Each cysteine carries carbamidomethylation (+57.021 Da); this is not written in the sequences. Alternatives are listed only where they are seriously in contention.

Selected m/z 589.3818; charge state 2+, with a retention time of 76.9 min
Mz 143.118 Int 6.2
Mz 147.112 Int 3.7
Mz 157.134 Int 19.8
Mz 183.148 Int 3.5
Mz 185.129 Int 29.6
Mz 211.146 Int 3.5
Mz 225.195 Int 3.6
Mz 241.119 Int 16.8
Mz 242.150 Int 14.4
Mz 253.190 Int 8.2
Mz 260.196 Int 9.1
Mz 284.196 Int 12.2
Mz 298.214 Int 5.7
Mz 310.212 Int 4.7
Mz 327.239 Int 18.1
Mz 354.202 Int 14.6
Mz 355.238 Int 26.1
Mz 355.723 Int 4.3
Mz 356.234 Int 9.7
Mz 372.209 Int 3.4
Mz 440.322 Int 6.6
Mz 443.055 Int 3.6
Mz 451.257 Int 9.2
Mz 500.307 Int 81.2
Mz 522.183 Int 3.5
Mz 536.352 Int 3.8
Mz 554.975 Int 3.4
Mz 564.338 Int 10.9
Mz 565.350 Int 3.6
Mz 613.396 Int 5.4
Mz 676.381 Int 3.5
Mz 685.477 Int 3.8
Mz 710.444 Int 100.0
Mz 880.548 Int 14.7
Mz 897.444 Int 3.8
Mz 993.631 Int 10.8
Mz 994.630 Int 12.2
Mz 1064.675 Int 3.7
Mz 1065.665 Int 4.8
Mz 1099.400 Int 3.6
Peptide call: IALGIPLPE(+14.02)IK
Certainty: 85%
Could also be: anything else 15%
Mods: methylation on E9 | Matched intensity: 83%
Peak identities: 147.112 (y1), 157.134 (a2), 185.129 (b2), 241.119 (internal PE(+14.02)), 242.150 (internal ALG), 260.196 (y2), 284.196 (internal LGI), 298.214 (b3), 327.239 (a4), 354.202 (internal LPE(+14.02)), 355.238 (b4), 355.723 (y6++), 451.257 (internal PLPE(+14.02)), 500.307 (y4), 564.338 (internal PLPE(+14.02)I), 613.396 (y5), 710.444 (y6), 880.548 (y8), 993.631 (y9), 994.630 (y9 M+1), 1064.675 (y10)

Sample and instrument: Sampled organism(s): Mus musculus. The sample: strain: CD-1 IGS. The peptides result from digestion with trypsin. For these measurements the instrument was Orbitrap Fusion.